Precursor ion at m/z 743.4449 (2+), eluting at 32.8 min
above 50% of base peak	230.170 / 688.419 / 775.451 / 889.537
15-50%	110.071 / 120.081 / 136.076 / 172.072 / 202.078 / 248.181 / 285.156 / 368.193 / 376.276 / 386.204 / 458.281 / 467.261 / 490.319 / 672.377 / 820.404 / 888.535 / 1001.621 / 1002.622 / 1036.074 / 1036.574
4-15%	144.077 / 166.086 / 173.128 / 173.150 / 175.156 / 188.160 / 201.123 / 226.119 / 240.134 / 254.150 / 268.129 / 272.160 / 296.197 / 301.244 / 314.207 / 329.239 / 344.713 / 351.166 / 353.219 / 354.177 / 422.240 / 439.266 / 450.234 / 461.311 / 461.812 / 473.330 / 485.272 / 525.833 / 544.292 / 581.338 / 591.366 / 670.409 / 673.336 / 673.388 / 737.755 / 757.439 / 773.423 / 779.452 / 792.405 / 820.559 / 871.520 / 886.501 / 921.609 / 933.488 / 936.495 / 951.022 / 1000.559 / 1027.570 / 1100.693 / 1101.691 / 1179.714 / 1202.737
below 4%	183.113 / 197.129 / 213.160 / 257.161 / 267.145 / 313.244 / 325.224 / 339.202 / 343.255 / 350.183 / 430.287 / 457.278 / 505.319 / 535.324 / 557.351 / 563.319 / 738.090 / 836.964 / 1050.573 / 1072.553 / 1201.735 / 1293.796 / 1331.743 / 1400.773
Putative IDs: {"NGLTVILSPTNK(+229.16)": "very high"}
Formula: C63[13C]4H117N16[15N]O20
Theoretical neutral mass: 1484.8765 Da
Explained intensity: 49%
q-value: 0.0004
Order taken from the database: N1-G2
Peak annotations: a2 = 144.077, b2 = 172.072, whole tag = 230.170, int. GLT-H2O = 254.150, a3 = 257.161, b3-H2O = 267.145, b3-NH3 = 268.129, int. GLT = 272.160, b3 = 285.156, int. LTV-H2O = 296.197, int. LTV = 314.207, b4-H2O = 368.193, y1 = 376.276, b4 = 386.204, a5 = 457.278, b5-H2O = 467.261, b5 = 485.272, y2 = 490.319, y3 = 591.366, y4-H2O = 670.409, y4 = 688.419, y5-H2O = 757.439, y5 = 775.451, y6 = 888.535, y7 = 1001.621, y8 = 1100.693, y9 = 1201.735

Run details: Taxon: Chryseobacterium sp. P567. Sample details: strain: WX1; material: cells; time: 24 h; medium: doxycycline degradation medium. Digestion was done with trypsin. These are HCD spectra acquired on Orbitrap Exploris 480.